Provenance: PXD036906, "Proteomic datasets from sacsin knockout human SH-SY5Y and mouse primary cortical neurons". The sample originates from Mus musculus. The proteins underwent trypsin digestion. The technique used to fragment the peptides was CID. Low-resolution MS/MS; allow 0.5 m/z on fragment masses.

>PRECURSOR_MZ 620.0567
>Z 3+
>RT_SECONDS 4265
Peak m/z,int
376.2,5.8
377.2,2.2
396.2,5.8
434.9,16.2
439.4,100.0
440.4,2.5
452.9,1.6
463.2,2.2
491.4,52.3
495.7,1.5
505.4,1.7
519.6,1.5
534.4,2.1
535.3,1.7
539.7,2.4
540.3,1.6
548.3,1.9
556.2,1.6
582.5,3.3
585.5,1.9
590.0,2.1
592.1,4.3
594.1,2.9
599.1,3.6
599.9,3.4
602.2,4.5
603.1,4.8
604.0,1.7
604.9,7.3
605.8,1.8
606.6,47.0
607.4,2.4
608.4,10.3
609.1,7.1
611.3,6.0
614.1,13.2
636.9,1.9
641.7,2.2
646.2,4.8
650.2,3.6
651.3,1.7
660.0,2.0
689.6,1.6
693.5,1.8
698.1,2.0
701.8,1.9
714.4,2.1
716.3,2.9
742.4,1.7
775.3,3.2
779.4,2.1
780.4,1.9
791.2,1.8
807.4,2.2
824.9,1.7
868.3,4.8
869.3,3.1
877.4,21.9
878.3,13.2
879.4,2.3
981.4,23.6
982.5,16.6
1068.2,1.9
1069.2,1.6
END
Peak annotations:
376.2: y1 +K[TMT6plex]
877.4: y6
439.4: y6^2+
868.3: b8
434.9: b8^2+
981.4: b9 +L
491.4: b9^2+
539.7: b10^2+ +P
614.1: parent-H2O^3+
869.3: b8 isotope
878.3: y6 isotope
982.5: b9 isotope
Peptide call: [TMT6plex]-SGPIVGGALPPPPIK[TMT6plex]
Assignment confidence: fairly high, 90%
Mods: a TMT 6/10/11-plex tag on the N-terminus and a TMT 6/10/11-plex tag on K15
Molecular formula: C82[13C]8H150N18[15N]2O21
Monoisotopic mass: 1857.1494 Da
Cleavages seen: 4 of 14
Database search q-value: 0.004
Precursor neutral mass: 1857.148 Da